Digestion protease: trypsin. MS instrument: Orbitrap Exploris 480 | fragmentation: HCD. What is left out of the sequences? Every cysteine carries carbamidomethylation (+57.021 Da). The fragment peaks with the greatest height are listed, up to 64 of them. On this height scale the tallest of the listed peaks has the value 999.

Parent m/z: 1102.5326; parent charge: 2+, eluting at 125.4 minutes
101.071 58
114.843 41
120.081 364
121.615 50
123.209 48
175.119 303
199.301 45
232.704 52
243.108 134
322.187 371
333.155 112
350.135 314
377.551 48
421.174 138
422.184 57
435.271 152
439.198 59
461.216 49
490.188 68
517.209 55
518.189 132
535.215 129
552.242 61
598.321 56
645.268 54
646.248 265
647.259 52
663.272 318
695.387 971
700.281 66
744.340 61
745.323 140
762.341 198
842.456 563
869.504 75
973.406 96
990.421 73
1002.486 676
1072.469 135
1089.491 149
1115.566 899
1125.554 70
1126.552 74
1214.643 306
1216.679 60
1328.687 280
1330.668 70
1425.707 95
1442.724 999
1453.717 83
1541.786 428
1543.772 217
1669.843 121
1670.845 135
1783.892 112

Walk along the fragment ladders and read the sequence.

The precursor ion (m/z 1102.5326, charge 2+) has a neutral mass of 2203.051 Da.

y fragments, read from the C-terminus, starting with one water and one proton (19.018):
y1 175.119: +156.101 = R
y2 322.187: +147.068 = F
y3 435.271: +113.084 = L/I
y5 695.387: +260.116 = a gap that fits L/I + M(+15.99), or P + Y (order open)
y6 842.456: +147.069 = F
y7 1002.486: +160.030 = C(+57.02)
y8 1115.566: +113.080 = L/I
y9 1214.643: +99.077 = V
y10 1328.687: +114.044 = N
y11 1442.724: +114.037 = N
y12 1541.786: +99.062 = V
y13 1669.843: +128.057 = Q
y14 1783.892: +114.049 = N
Step from the last y ion to MH+: 420.17 = a gap of unknown composition

b series (read from the N-terminus; start 1.007, a proton):
b ion 350.135: +349.128 = a gap that fits W + Y (order open)
b ion 421.174: +71.039 = A
b ion 535.215: +114.041 = N
b ion 663.272: +128.057 = Q
b ion 762.341: +99.069 = V
b ion 990.421: +228.080 = a gap that fits M + P, or N + N (order open)
b ion 1089.491: +99.070 = V

These singly charged ions give only part of the sequence: [349.128 Da]ANQVNNVLCF[260.116 Da]LFR. Leu and Ile weigh the same, so both are written L.

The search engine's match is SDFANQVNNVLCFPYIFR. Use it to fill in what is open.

The gap of 349.128 is SDF, calculated 349.127.
The gap of 260.116 is PY, calculated 260.116.
The whole peptide comes to 2203.052 Da, against 2203.051 measured.

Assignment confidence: firm
What each peak is: 175.12 (y1+), 322.19 (y2+), 435.27 (y3+), 695.39 (y5+), 842.46 (y6+), 1002.49 (y7+), 1115.57 (y8+), 1214.64 (y9+), 1328.69 (y10+), 1442.72 (y11+), 1541.79 (y12+), 1669.84 (y13+), 1783.89 (y14+), 350.14 (b3+), 421.17 (b4+), 535.22 (b5+), 663.27 (b6+), 762.34 (b7+), 990.42 (b9+), 1089.49 (b10+), 1425.71 (y11-NH3+), 517.21 (b5-H2O+), 518.19 (b5-NH3+), 645.27 (b6-H2O+), 646.25 (b6-NH3+), 973.41 (b9-NH3+), 1072.47 (b10-NH3+), 243.11 (internal-NQ), 333.16 (internal-FAN), 461.22 (internal-FANQ), 101.07 (Imm-Q), 120.08 (Imm-F), 1670.85 (y13+ isotope)